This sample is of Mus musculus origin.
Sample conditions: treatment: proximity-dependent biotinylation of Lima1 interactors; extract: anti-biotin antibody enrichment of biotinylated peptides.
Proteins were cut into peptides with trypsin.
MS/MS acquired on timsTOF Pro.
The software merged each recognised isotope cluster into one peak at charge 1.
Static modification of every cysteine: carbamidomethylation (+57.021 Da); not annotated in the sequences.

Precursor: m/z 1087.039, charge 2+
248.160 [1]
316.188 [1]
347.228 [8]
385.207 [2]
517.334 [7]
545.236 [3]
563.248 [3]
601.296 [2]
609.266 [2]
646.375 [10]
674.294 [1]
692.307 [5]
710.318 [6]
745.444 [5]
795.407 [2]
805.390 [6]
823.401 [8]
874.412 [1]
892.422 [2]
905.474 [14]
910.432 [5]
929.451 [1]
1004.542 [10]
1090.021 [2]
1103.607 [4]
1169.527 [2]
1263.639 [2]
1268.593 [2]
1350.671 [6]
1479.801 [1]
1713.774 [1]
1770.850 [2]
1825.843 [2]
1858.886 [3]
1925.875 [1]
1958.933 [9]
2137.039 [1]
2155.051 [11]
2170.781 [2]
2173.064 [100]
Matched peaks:
| m/z | ion |
|---|---|
| 248.16 | y_2+ |
| 347.23 | y_3+ |
| 517.33 | y_5+ |
| 646.38 | y_6+ |
| 745.44 | y_7+ |
| 905.47 | y_8+ |
| 1004.54 | y_9+ |
| 1103.61 | y_10+ |
| 1263.64 | y_11+ |
| 1350.67 | y_12+ |
| 1770.85 | y_15+ |
| 929.45 | y_16++ |
| 1958.93 | y_17+ |
| 316.19 | b_3+ |
| 563.25 | b_5+ |
| 710.32 | b_6+ |
| 823.40 | b_7+ |
| 910.43 | b_8+ |
| 1169.53 | b_10+ |
| 1268.59 | b_11+ |
| 1713.77 | b_15+ |
| 385.21 | b_4-H2O+ |
| 545.24 | b_5-H2O+ |
| 692.31 | b_6-H2O+ |
| 805.39 | b_7-H2O+ |
| 892.42 | b_8-H2O+ |
| 795.41 | a_7+ |
| 2173.06 | precursor+ |
Rank 1: TLTSCFLSCVVCVEGIVTK, probability 0.99
Modifications: only the fixed ones
Chemical formula: C93H157N23O30S3
Calculated mass: 2172.0629 Da
Explained intensity: 88%
Bond coverage: 16 of 18
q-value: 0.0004
Protein's organism: Mus musculus
Observed mass: 2172.063 Da
Residues whose order the peaks leave open: T1-L2, T18-K19